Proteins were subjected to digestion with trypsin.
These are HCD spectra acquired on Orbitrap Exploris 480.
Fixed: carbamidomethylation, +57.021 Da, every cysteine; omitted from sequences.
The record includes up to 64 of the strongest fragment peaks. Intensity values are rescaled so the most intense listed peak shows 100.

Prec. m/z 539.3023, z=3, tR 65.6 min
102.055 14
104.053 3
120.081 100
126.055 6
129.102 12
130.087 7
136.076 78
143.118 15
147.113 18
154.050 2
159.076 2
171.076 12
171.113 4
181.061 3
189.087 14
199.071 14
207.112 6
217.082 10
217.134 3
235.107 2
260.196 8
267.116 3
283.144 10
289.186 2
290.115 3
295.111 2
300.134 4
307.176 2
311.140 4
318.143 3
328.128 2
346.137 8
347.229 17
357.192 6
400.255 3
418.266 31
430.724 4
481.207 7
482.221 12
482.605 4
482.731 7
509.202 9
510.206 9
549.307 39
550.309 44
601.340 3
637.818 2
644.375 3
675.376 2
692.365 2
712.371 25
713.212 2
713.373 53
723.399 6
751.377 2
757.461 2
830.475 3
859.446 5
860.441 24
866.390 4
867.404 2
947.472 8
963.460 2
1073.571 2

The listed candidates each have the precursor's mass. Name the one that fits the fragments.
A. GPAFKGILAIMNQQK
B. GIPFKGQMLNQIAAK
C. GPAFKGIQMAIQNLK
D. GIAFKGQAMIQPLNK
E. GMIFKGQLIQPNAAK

B
Matched b and y fragment ions: 1 for A, 9 for B, 2 for C, 4 for D and 2 for E.

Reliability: 99%
Matched peaks:
  104.05 imm M
  120.08 imm F
  129.10 y1-H2O
  130.09 y1-NH3
  143.12 a2
  147.11 y1
  171.11 b2
  289.19 y3
  482.61 y13^3+
  601.34 y11^2+
  644.38 y6
  723.40 y13^2+
  757.46 y7
  859.45 b8
  1073.57 y10
Probably co-isolated: ESFYMASLK, charge 2, m/z 538.26; its peaks: b2 217.08, y2 260.20, y3 347.23, y4 418.27, y5 549.31, y6 712.37